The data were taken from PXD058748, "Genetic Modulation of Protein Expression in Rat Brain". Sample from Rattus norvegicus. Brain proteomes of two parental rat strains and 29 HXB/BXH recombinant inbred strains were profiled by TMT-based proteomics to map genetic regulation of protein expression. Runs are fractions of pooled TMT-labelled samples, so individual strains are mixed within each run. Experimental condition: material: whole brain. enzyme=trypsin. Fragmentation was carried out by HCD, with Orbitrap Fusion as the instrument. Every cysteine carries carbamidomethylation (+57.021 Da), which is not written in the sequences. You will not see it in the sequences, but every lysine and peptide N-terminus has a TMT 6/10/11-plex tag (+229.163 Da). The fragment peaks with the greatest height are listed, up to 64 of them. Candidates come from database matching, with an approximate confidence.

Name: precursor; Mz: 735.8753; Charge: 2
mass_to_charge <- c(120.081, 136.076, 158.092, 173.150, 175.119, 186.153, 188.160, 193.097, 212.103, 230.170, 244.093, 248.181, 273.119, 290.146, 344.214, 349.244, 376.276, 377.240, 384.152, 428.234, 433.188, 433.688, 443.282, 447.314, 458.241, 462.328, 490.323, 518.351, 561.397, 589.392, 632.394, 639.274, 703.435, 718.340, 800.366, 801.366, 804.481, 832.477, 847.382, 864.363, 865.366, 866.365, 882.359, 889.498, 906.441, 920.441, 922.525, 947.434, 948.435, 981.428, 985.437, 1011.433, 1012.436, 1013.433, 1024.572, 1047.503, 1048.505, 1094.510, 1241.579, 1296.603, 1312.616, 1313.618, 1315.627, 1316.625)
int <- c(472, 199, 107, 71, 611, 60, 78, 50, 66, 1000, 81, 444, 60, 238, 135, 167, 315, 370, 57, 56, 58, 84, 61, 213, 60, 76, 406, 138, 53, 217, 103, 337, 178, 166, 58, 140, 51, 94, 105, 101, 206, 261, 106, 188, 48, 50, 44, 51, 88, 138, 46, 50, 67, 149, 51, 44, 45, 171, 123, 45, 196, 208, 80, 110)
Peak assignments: 175.119 is y1 +R, 290.146 is y2 +D, 639.274 is y5 +GYE, 882.359 is y7 +NE, 981.428 is y8 +V, 1094.510 is y9 +L, 377.240 is b1 +F, 490.323 is b2 +L, 589.392 is b3 +V, 703.435 is b4 +N, 832.477 is b5 +E, 889.498 is b6 +G, 158.092 is y1-17, 273.119 is y2-17, 349.244 is a1, 462.328 is a2, 561.397 is a3, 804.481 is a5, 244.093 is int NE, 120.081 is imm F, 136.076 is imm Y, 230.170 is tag ion
Candidates: {"FLVNEGYEDR": "very strong, 99%"}
Modified residues: only the fixed ones
Chemical formula: C63[13C]4H100N15[15N]O21
Theoretical neutral mass: 1469.7353 Da
Precursor error: +0.5 ppm
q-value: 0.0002
Source protein: N-acetyltaurine hydrolase (Pter, Q63530)
Position in protein: 283-292
Species: Rattus norvegicus
Precursor neutral mass: 1469.736 Da